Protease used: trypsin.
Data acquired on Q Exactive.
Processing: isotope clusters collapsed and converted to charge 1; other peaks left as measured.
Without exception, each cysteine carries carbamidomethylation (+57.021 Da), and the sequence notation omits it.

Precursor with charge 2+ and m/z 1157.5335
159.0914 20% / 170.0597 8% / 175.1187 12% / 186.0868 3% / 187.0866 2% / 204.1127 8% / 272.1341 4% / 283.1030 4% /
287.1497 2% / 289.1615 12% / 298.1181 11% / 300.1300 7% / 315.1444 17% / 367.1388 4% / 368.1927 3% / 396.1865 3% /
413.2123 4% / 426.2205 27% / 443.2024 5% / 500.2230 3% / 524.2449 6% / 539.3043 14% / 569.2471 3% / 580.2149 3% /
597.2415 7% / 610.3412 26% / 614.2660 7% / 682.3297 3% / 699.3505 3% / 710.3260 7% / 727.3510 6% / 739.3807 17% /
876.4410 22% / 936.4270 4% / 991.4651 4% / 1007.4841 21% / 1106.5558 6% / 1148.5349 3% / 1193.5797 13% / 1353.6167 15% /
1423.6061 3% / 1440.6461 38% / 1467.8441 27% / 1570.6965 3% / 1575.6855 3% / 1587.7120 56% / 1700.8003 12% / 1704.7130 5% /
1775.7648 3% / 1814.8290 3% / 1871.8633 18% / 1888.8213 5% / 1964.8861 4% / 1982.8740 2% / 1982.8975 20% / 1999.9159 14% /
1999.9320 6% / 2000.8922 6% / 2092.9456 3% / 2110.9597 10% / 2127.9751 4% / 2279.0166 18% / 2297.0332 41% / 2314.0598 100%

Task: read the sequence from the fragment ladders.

Converting the precursor at m/z 1157.5335 (2+) to neutral mass gives 2313.052 Da.

For the y series, read from the C-terminus and start from water plus a proton (19.018):
y1 175.1187: +156.1009 = R
y2 289.1615: +114.0428 = N
y3 426.2205: +137.0590 = H
y4 539.3043: +113.0838 = L/I
y5 610.3412: +71.0369 = A
y6 739.3807: +129.0395 = E
y7 876.4410: +137.0603 = H
y8 1007.4841: +131.0431 = M
y9 1106.5558: +99.0717 = V
y10 1193.5797: +87.0239 = S
y11 1353.6167: +160.0370 = C(+57.02)
y12 1440.6461: +87.0294 = S
y13 1587.7120: +147.0659 = F
y14 1700.8003: +113.0883 = L/I
y15 1814.8290: +114.0287 = N
y16 1871.8633: +57.0343 = G
y17 1999.9159: +128.0526 = Q
y18 2127.9751: +128.0592 = Q
Spacing between the final y ion and MH+: 186.08 = W

Beginning at a proton (1.007), read the b ions from the N-terminus:
b2 315.1444: +314.1371 = perhaps Q + W (order unknown)
b3 443.2024: +128.0580 = Q
b4 500.2230: +57.0206 = G
b5 614.2660: +114.0430 = N
b6 727.3510: +113.0850 = L/I
b ion 1575.6855: +848.3345 = an unread stretch
b ion 1704.7130: +129.0275 = E
b ion 1775.7648: +71.0518 = A

WQQGNIFSCSVMHEALHNR is the matched peptide, and its calculated mass is 2313.053 Da. Caveat: nothing in these steps tells L from I.

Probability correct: 0.99
Assignments:
159.0914	W immonium
175.1187	y1
186.0868	int(QG)
272.1341	y2-NH3
287.1497	a2
289.1615	y2
298.1181	b2-NH3
300.1300	int(QGN)
315.1444	b2
413.2123	int(QGNI)
426.2205	y3
443.2024	b3
500.2230	b4
539.3043	y4
597.2415	b5-NH3
610.3412	y5
614.2660	b5
710.3260	b6-NH3
727.3510	b6
739.3807	y6
876.4410	y7
936.4270	y16 2+
991.4651	y17-H2O 2+
1007.4841	y8
1106.5558	y9
1148.5349	parent-H2O 2+
1193.5797	y10
1353.6167	y11
1423.6061	y12-NH3
1440.6461	y12
1570.6965	y13-NH3
1575.6855	b13
1587.7120	y13
1700.8003	y14
1704.7130	b14
1775.7648	b15
1814.8290	y15
1871.8633	y16
1982.8975	y17-NH3
1999.9159	y17
2110.9597	y18-NH3
2127.9751	y18
2314.0598	parent